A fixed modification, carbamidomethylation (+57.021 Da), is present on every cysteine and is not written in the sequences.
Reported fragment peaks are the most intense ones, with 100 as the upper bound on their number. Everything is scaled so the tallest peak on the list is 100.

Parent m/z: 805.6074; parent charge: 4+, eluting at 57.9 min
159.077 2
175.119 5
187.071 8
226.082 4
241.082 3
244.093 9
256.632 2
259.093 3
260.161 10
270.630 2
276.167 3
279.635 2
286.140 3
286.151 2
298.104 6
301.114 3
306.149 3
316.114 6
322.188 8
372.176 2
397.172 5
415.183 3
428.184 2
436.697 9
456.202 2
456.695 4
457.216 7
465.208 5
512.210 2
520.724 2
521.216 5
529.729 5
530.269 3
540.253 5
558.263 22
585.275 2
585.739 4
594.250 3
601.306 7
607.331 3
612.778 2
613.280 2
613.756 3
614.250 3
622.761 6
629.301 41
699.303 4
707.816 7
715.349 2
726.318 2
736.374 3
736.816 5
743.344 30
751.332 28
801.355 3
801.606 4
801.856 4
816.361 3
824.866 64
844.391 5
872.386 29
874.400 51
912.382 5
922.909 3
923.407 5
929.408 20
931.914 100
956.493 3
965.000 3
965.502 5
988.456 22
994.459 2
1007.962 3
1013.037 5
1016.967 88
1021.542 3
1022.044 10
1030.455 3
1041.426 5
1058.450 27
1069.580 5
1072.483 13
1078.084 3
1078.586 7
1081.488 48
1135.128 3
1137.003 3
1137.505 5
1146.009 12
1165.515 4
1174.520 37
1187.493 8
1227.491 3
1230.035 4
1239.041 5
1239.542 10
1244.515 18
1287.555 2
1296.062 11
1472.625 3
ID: REGNTANEGEEGLDVFSW[+3.9949]TEEEEREFR
Conf.: 0.90
PTMs: oxidation to kynurenine on W18
Calculated monoisotopic mass: 3218.4025 Da
Explained intensity: 93%
Backbone bonds with an ion: 21 of 26
Protein: DNA replication licensing factor MCM2 (MCM2, P29469)
Residues: 459-485
Organism: Saccharomyces cerevisiae
Order not shown by the fragments: R1-E2, G3-N4, T19-E20, R24-E25
Fragment assignments: 175.12 (y1), 322.19 (y2), 607.33 (y4), 736.37 (y5), 994.46 (y7), 612.78 (y9^2+), 707.82 (y10^2+), 751.33 (y11^2+), 824.87 (y12^2+), 874.40 (y13^2+), 931.91 (y14^2+), 988.46 (y15^2+), 1016.97 (y16^2+), 1081.49 (y17^2+), 1146.01 (y18^2+), 1174.52 (y19^2+), 1239.04 (y20^2+), 1296.06 (y21^2+), 286.15 (b2), 457.22 (b4), 558.26 (b5), 279.64 (b5^2+), 629.30 (b6), 743.34 (b7), 372.18 (b7^2+), 872.39 (b8), 436.70 (b8^2+), 929.41 (b9), 465.21 (b9^2+), 1058.45 (b10), 529.73 (b10^2+), 1187.49 (b11), 594.25 (b11^2+), 1244.52 (b12), 622.76 (b12^2+), 1472.63 (b14), 736.82 (b14^2+), 699.30 (y10-NH3^2+), 922.91 (y14-H2O^2+), 923.41 (y14-NH3^2+), 1007.96 (y16-H2O^2+), 1072.48 (y17-H2O^2+), 1137.00 (y18-H2O^2+), 1137.51 (y18-NH3^2+), 1165.52 (y19-H2O^2+), 1230.04 (y20-H2O^2+), 1287.56 (y21-NH3^2+), 540.25 (b5-H2O), 270.63 (b5-H2O^2+), 306.15 (b6-H2O^2+), 726.32 (b7-NH3), 428.18 (b8-NH3^2+), 912.38 (b9-NH3), 456.20 (b9-H2O^2+), 456.70 (b9-NH3^2+), 1041.43 (b10-NH3), 520.72 (b10-H2O^2+), 521.22 (b10-NH3^2+), 585.74 (b11-NH3^2+), 1227.49 (b12-NH3), 613.76 (b12-H2O^2+), 614.25 (b12-NH3^2+), 530.27 (a5), 601.31 (a6), 715.35 (a7), 844.39 (a8), 1030.46 (a10), 801.36 (parent-NH3^4+), 159.08 (int. EG-CO), 187.07 (int. EG), 226.08 (int. NE-H2O), 241.08 (int. EE-H2O), 244.09 (int. NE), 259.09 (int. EE), 286.14 (int. GLD), 298.10 (int. EGE-H2O), 301.11 (int. EGN), 316.11 (int. EGE), 415.18 (int. EGLD), 613.28 (y9^2+ iso1), 801.61 (parent-NH3^4+ iso1), 801.86 (parent-NH3^4+ iso2), 1239.54 (y20^2+ iso1)

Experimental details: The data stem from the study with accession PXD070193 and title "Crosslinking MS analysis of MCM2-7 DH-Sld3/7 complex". Source species: Saccharomyces cerevisiae. Conditions of this sample: run type: fraction series; material: purified MCM2-7 double hexamer-Sld3/Sld7 protein complex; treatment: BS3 crosslinking; dose: 5 mM BS3; extract: tryptic peptides, size exclusion enriched crosslinked peptides; fraction: SEC fraction 8. The sample was digested using trypsin. MS used: Orbitrap Fusion Lumos.